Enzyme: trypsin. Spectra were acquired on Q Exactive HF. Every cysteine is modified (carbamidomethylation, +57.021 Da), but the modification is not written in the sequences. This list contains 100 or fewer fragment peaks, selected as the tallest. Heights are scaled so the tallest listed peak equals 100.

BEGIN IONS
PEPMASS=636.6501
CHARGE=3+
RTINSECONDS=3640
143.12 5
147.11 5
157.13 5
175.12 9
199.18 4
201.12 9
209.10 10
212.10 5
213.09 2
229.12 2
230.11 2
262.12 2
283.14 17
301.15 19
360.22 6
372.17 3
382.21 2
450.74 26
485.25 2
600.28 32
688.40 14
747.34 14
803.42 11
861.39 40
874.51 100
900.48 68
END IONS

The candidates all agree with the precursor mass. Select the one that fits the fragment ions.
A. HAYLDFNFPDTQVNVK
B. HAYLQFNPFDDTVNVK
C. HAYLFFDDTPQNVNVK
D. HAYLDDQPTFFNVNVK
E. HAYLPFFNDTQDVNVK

A, peptide HAYLDFNFPDTQVNVK. b and y ion matches: 12 for A, 5 for B, 5 for C, 6 for D and 6 for E.

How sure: 99%
Fragment ions: y1 (147.11); internal LD-CO (201.12); b2 (209.10); internal TQ-H2O (212.10); internal PD (213.09); internal LD (229.12); internal TQ (230.11); internal FN (262.12); y3 (360.22); b3 (372.17); y8 2+ (450.74); b4 (485.25); b5 (600.28); y6 (688.40); b6 (747.34); y7 (803.42); b7 (861.39); y8 (900.48)